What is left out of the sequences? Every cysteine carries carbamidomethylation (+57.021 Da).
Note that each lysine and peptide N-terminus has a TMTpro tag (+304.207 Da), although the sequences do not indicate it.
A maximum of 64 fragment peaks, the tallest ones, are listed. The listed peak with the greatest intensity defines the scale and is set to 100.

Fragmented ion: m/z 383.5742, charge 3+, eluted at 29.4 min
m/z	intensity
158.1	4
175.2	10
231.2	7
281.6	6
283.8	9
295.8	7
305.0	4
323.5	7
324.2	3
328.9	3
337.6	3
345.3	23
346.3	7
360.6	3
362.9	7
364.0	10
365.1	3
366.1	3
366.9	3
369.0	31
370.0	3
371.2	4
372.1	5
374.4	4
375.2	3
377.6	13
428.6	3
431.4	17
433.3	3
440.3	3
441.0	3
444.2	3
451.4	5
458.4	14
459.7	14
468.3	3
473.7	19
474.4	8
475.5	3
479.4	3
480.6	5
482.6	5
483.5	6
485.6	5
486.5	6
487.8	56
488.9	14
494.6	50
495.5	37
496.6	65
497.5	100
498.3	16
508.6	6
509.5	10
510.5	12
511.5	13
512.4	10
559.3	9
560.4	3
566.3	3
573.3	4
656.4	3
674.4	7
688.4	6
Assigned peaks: [(175.2, "y1"), (345.3, "y3"), (458.4, "y4"), (559.3, "y5"), (688.4, "y6"), (431.4, "b5(2+)"), (487.8, "b6(2+)"), (433.3, "a1"), (377.6, "parent-18(3+)"), (560.4, "y5+i")]
Top hit: RETLGLR
Conf.: near certain
Next best: -
PTMs: only the fixed ones; Chemical formula: C43[13C]7H90N14[15N]2O14; Precursor mass error: +0.8 ppm; Share of listed intensity explained: 21%; Cleavages seen: 6 of 6; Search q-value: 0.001; From protein: Rootletin (CROCC, Q5TZA2); Location: 1322-1328; Species: Homo sapiens

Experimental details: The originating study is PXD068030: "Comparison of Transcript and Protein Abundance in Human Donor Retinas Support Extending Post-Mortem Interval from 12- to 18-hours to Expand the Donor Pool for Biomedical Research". organism=Homo sapiens. Cleaved with trypsin. Acquired on Orbitrap Eclipse with CID. MS2 resolution: low (0.5 m/z tolerance).